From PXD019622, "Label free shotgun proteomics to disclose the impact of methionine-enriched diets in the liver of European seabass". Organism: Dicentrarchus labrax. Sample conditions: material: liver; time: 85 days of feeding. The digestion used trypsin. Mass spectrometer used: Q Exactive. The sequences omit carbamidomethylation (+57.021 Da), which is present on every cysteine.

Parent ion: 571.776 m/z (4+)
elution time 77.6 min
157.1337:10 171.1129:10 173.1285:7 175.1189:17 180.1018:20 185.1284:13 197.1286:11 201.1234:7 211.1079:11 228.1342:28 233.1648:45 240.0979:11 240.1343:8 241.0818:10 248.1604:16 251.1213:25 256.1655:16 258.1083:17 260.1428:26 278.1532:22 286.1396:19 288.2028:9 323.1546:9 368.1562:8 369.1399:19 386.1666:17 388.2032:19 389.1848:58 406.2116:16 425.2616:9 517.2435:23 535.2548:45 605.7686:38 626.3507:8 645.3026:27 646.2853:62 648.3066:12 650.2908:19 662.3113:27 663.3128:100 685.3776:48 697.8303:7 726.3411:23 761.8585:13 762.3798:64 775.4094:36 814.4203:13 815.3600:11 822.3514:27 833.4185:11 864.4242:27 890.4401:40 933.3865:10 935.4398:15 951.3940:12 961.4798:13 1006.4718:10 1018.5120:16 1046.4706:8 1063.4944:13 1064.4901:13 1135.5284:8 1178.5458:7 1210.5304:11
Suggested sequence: MKEPASHGWGELAGAVQEQMK (almost certain, 99%)
Modifications: none; Chemical formula: C98H154N28O31S2; Theoretical neutral mass: 2283.0776 Da; Matched intensity: 58%; Cleavages seen: 11 of 20; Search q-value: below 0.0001; Protein's organism: Dicentrarchus labrax; Observed mass: 2283.075 Da; Order not fixed by the main ion series: M1-K2, P4-E11, M20-K21
Peak labels: y2 = 278.1532, y3 = 406.2116, y4 = 535.2548, y5 = 663.3128, y6 = 762.3798, y7 = 833.4185, y8 = 890.4401, y9 = 961.4798, b2 = 260.1428, b3 = 389.1848, b11 = 1210.5304, b11^2 = 605.7686, b12^2 = 662.3113, b13^2 = 697.8303, b14^2 = 726.3411, b15^2 = 761.8585, y3-H2O = 388.2032, y4-H2O = 517.2435, y5-H2O = 645.3026, y5-NH3 = 646.2853, y5-H2O^2 = 323.1546, internal LA-CO = 157.1337, internal AV = 171.1129, internal LA = 185.1284, internal VQ = 228.1342, internal QE-H2O = 240.0979, internal QE = 258.1083, internal QEQ-H2O = 368.1562, internal QEQ = 386.1666